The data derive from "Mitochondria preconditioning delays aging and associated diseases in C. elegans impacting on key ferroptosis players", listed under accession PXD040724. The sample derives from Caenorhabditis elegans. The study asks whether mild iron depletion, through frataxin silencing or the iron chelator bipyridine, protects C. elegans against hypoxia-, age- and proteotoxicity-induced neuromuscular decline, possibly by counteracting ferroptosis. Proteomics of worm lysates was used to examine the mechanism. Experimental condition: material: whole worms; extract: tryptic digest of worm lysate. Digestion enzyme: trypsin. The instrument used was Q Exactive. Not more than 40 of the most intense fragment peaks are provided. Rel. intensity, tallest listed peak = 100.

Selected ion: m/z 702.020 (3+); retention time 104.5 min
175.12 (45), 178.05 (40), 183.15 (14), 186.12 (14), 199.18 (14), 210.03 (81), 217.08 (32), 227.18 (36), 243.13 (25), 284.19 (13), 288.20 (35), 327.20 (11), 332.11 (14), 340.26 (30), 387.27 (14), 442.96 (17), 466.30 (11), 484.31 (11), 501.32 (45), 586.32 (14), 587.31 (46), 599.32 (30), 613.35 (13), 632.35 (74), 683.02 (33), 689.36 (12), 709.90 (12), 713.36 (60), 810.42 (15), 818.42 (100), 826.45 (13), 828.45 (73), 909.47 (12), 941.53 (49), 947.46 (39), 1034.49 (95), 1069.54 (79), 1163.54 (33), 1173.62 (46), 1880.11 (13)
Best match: KLLEESQLESEDAMNVLR
Est. probability: 90%
Calculated monoisotopic mass: 2103.0518 Da
Intensity explained: 56%
Bond coverage: 12 of 17
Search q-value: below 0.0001
Protein: Paramyosin (unc-15, P10567)
Protein's organism: Caenorhabditis elegans
Measured neutral mass: 2103.038 Da
Fragment matches: {"y1": 175.12, "int(LL-CO)": 199.18, "int(ES)": 217.08, "int(LL)": 227.18, "int(LE)": 243.13, "y2": 288.20, "int(NVL)": 327.20, "int(SED)": 332.11, "y3": 387.27, "b4-H2O": 466.30, "b4": 484.31, "y4": 501.32, "b5": 613.35, "y5": 632.35, "y7": 818.42, "b7": 828.45, "b8": 941.53, "y8": 947.46, "y9": 1034.49, "y10": 1163.54}